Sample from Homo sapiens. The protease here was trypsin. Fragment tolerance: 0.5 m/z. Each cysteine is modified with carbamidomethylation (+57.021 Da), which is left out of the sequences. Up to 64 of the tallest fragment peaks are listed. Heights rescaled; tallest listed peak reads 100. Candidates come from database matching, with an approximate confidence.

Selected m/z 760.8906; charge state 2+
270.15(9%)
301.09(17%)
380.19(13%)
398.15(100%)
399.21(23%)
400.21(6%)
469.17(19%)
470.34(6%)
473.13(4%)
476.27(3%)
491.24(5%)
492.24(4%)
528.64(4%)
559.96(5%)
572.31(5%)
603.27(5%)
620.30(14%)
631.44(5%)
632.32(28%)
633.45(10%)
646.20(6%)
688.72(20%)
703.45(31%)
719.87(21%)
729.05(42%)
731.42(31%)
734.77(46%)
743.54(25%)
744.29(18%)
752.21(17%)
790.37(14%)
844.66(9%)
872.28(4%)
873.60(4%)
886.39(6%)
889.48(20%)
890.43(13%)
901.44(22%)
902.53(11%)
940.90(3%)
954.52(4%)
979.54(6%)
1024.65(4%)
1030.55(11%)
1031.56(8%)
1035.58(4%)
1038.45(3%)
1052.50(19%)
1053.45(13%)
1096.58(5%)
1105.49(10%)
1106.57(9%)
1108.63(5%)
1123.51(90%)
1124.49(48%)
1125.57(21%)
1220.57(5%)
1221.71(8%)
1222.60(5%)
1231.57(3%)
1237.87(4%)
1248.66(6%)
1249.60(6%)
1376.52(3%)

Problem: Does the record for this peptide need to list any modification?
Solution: Yes: dioxidation on W4.

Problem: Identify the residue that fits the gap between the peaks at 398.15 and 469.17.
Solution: The gap comes to 71.02. The residue that fits is alanine (A), residue mass 71.04.

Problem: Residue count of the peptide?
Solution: 14 residues long.

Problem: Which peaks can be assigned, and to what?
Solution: 398.15 = y4, 1123.51 = b10, 1124.49 = b10 13C, 731.42 = y7, 632.32 = y6, 399.21 = y4 13C, 901.44 = y9, 889.48 = b8, 688.72 = y12^2+, 1052.50 = b9, 469.17 = y5, 301.09 = y3, 790.37 = b7, 620.30 = b5, 890.43 = b8 13C, 1053.45 = b9 13C, 380.19 = y4-H2O, 1030.55 = y10, 902.53 = y9 13C, 1105.49 = b10-H2O, 633.45 = y6 13C, 844.66 = y8, 1031.56 = y10 13C, 1248.66 = y11, 470.34 = y5 13C, 1249.60 = y11 13C, 1220.57 = b11, 491.24 = b4, 603.27 = b5-NH3, 1035.58 = b9-NH3, 473.13 = b4-H2O, 1231.57 = y11-NH3

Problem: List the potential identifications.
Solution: SGKW[Dioxidation]EGLVYAPPGK [90%]

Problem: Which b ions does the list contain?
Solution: b4, b5, b7, b8, b9, b10 and b11.